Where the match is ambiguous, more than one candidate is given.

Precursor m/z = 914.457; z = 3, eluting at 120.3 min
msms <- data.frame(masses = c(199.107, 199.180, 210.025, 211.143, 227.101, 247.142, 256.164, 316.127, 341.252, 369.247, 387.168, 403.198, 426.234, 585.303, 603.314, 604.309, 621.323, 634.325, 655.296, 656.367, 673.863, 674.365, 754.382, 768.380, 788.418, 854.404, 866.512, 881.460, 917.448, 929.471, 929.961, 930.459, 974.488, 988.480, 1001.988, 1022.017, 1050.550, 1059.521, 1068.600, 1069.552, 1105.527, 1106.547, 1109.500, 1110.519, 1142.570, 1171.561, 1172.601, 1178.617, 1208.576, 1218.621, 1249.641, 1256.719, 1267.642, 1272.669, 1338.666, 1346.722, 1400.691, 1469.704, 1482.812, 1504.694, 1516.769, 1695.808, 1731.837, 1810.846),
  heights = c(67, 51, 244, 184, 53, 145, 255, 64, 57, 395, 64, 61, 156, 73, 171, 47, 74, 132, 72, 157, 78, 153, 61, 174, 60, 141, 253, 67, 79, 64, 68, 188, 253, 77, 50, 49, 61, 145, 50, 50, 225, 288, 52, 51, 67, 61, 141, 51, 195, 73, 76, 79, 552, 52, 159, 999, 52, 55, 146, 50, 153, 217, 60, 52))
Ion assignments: 655.296 -> y5, 768.380 -> y6, 881.460 -> y7, 1069.552 -> y9, 1267.642 -> y11, 634.325 -> y11++, 1338.666 -> y12, 1469.704 -> y13, 1695.808 -> y15, 621.323 -> b6, 1272.669 -> b12, 1249.641 -> y11-H2O, 403.198 -> b4-H2O, 603.314 -> b6-H2O, 426.234 -> internal PITN
Candidate peptides: {"GYSLTVPITNPEMAPTSTILDETYK": "90%"}
Modifications: none
Monoisotopic mass: 2740.3517 Da
Intensity explained: 24%
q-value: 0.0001
Observed mass: 2740.349 Da

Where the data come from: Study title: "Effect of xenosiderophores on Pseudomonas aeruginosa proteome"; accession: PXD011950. organism=Pseudomonas aeruginosa PAO1. Experimental condition: strain: PAO1; material: cell lysate; medium: iron-starvation medium. The peptides result from digestion with trypsin. Instrument: Q Exactive.